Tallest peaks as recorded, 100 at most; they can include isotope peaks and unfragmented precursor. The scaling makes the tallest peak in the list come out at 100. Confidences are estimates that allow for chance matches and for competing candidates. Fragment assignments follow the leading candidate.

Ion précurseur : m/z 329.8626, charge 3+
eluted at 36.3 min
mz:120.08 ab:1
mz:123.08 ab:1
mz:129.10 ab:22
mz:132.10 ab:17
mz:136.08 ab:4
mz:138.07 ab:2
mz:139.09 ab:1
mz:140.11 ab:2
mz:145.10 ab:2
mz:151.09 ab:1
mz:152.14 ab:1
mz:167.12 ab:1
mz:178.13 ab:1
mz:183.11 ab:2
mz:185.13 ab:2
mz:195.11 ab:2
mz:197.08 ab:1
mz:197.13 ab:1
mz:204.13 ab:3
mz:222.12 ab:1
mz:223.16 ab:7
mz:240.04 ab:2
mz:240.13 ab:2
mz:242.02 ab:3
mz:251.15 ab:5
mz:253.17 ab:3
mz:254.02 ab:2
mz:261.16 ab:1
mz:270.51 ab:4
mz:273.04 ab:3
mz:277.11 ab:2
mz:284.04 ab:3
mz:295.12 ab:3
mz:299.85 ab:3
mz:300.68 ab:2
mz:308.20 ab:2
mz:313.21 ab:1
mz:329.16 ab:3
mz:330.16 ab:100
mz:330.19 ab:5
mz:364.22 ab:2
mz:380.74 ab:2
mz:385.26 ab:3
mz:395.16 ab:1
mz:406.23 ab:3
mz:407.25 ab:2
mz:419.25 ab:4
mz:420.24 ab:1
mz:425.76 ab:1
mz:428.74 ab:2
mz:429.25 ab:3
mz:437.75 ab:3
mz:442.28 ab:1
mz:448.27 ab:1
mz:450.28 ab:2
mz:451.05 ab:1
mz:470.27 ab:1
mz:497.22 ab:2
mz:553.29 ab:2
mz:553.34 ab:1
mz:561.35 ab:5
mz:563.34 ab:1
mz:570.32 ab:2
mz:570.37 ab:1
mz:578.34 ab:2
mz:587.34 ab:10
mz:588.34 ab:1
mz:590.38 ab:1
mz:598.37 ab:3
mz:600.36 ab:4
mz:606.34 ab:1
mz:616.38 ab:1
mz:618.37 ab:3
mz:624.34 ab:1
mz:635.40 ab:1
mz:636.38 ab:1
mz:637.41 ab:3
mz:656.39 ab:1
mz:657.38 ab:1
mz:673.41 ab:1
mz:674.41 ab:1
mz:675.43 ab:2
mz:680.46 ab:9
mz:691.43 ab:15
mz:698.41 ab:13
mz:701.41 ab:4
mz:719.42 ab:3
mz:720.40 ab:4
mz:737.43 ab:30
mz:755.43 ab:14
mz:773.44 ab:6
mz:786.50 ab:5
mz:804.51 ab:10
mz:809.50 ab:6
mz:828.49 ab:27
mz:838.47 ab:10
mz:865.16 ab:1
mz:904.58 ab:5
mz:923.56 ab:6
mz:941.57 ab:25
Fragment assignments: 132.10 y1 | 737.43 y6 | 425.76 y7++ | 251.15 b2 | 407.25 b3 | 204.13 b3++ | 570.32 b4 | 698.41 b5 | 755.43 b6 | 428.74 b7++ | 719.42 y6-H2O | 553.29 b4-NH3 | 838.47 b7-H2O | 223.16 a2 | 448.27 int(RYK) | 561.35 int(LRYK) | 136.08 Imm-Y
Top hit: HLRYKGTL
Confidence in the match: high, 99%
PTMs: none
Molecular formula: C45H74N14O11
Monoisotopic mass: 986.5661 Da
Explained intensity: 24%
Backbone bonds with an ion: 7 of 7
Order not fixed by the main ion series: none

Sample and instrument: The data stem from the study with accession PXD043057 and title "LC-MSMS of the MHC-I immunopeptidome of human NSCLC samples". This sample is of Homo sapiens origin. The peptides under study were measured in the absence of a protease digestion step. Instrument: orbitrap.